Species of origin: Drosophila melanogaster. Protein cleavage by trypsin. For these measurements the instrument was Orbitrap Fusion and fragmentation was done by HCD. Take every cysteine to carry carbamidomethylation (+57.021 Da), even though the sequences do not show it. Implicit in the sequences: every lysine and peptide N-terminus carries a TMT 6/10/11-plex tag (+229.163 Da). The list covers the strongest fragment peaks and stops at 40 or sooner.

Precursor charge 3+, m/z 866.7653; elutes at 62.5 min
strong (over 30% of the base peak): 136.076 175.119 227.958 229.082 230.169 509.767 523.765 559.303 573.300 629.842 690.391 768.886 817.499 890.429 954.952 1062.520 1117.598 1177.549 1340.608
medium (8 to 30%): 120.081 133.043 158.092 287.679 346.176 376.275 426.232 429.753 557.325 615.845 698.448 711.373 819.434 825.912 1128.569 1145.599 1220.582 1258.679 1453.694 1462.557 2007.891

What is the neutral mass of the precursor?
2597.274 Da [(m/z − 1.00728) × 3].

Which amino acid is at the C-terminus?
It is arginine (R).

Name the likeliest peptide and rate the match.
TSRPNTCVIYDNEEPFTIGR (99%)

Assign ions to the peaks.
y1 +R	175.119
y6	690.391
y7 +E	819.434
y9 +NE	1062.520
y10 +D	1177.549
y11 +Y	1340.608
y12 +I	1453.694
b3^2+ +TSR	287.679
b7^2+	523.765
b8 +V	1145.599
b8^2+	573.300
b9 +I	1258.679
b9^2+	629.842
b10^2+ +Y	711.373
b11^2+ +D	768.886
b12^2+ +N	825.912
b13^2+ +E	890.429
b14^2+ +E	954.952
y1-17	158.092
b3-17	557.325
b8-17	1128.569
a8	1117.598
internal PFT	346.176
immonium F	120.081
immonium C(cam)	133.043
immonium Y	136.076
cleaved tag	230.169

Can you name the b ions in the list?
b3, b7, b8, b9, b10, b11, b12, b13 and b14.

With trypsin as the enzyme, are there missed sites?
None were missed.

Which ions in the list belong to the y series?
y1, y6, y7, y9, y10, y11 and y12.

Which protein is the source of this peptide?
transketolase (Tkt, Q9VHN7), residues 476 to 495.